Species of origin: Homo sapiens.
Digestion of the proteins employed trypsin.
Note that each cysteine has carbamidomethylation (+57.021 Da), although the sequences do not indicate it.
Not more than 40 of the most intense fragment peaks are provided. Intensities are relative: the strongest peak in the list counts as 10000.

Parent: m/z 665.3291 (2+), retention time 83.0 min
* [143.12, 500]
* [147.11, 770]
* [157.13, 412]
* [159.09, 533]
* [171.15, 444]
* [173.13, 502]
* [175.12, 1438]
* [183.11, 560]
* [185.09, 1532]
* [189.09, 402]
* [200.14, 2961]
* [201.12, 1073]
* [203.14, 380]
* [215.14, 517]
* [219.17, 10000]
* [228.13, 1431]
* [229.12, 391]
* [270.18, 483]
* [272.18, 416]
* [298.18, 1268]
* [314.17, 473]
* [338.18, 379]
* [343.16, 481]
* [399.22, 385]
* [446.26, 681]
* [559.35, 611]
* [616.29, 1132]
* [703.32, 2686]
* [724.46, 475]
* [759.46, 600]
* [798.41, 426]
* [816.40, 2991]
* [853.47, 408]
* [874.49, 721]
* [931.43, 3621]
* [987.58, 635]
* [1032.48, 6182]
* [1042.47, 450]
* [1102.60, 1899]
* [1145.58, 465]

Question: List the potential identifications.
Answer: (ac)-AALTDLSFMYR, probability 99%

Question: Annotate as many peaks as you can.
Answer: [(173.13, "LS-CO internal"), (175.12, "y1"), (183.11, "LS-H2O internal"), (185.09, "b2"), (201.12, "LS internal"), (215.14, "LT internal"), (229.12, "DL internal"), (270.18, "a3"), (298.18, "b3"), (338.18, "y2"), (343.16, "y5-H2O^2+"), (399.22, "b4"), (616.29, "y4"), (703.32, "y5"), (816.40, "y6"), (931.43, "y7"), (1032.48, "y8"), (1145.58, "y9")]

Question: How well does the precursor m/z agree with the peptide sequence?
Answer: Calculated m/z 665.3290 implies an error of +0.1 ppm.